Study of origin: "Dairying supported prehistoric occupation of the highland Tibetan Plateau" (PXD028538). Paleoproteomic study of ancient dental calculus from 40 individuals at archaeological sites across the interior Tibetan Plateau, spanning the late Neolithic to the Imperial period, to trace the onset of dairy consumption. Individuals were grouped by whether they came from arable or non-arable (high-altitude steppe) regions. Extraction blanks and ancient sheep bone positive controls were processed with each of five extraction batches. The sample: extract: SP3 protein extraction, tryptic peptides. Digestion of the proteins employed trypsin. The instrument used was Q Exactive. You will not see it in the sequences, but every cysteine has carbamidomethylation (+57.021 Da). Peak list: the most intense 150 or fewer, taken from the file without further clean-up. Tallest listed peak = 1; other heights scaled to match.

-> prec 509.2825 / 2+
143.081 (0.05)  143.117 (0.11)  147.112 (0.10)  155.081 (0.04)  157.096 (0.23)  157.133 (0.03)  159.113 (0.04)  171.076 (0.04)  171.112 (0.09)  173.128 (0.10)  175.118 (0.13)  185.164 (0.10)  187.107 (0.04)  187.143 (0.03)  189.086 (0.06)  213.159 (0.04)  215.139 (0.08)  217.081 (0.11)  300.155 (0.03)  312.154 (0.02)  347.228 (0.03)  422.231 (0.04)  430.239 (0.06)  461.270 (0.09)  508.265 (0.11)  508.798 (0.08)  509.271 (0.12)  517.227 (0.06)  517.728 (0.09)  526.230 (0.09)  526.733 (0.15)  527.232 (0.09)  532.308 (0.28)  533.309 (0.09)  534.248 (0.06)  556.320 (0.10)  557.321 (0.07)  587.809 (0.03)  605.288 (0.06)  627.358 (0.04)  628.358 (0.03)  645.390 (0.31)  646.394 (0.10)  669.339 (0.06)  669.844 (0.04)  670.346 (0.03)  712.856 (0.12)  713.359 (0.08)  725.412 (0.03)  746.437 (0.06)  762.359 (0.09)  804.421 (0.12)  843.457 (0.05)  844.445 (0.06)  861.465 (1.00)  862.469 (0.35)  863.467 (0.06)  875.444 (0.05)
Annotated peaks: 147.112 (y1 +K) | 347.228 (y3 +TV) | 461.270 (y4 +N) | 532.308 (y5 +A) | 645.390 (y6 +L) | 746.437 (y7 +T) | 861.465 (y8 +D) | 157.096 (b2 +GV) | 843.457 (y8-H2O) | 844.445 (y8-NH3) | 422.231 (y8-H2O²⁺) | 187.143 (internal TL-CO) | 189.086 (internal DT-CO) | 215.139 (internal TL) | 217.081 (internal DT) | 533.309 (y5 isotope) | 646.394 (y6 isotope) | 862.469 (y8 isotope) | 863.467 (y8 2nd isotope)
Top candidate: GVDTLANTVK
How sure: secure
Mods: none
Calculated mass: 1016.5502 Da
Error: +0.2 ppm
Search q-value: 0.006
Neutral mass: 1016.550 Da
Residues whose order the peaks leave open: G1-V2, T8-V9